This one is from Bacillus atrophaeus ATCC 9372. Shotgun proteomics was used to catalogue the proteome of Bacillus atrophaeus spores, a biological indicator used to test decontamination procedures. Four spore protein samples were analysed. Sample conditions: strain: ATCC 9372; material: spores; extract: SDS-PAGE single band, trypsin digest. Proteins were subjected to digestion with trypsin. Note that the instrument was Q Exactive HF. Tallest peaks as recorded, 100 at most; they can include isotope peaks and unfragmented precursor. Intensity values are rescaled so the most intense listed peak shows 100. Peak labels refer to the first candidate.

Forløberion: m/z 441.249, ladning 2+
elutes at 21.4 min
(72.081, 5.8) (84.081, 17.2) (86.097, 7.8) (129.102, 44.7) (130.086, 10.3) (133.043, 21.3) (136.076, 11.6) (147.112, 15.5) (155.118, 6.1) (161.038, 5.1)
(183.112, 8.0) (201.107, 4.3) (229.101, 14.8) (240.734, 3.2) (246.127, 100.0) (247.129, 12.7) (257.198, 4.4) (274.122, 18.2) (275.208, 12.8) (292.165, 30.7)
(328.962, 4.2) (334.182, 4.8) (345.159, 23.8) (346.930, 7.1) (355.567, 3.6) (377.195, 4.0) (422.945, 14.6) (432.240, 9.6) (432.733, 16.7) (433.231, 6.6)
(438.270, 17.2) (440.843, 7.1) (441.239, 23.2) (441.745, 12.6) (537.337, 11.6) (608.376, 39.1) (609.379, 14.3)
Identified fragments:
mz,ion
72.081,imm V
84.081,imm K-NH3
86.097,imm L/I
129.102,y1-H2O+
130.086,y1-NH3+
133.043,a1+
136.076,imm Y
147.112,y1+
246.127,a2+
247.129,a2+ isotope
257.198,y2-H2O+
274.122,b2+
275.208,y2+
292.165,internal YK
345.159,b3+
432.240,precursor-H2O++
432.733,precursor-NH3++
433.231,precursor-NH3++ isotope
438.270,y3+
537.337,y4+
608.376,y5+
609.379,y5+ isotope
Best candidate: C[+57.0215]LAVYKK
Est. probability: 99%
Could also be: none in contention
Modifications: carbamidomethylation on C1 | Formula: C40H68N10O10S | Calculated monoisotopic mass: 880.4841 Da | Cleavages seen: 5 of 6 | From protein: Sporulation-specific protease (BATR1942_18825, A0ABM5M3F6) | Residues: 124-130 | Observed mass: 880.483 Da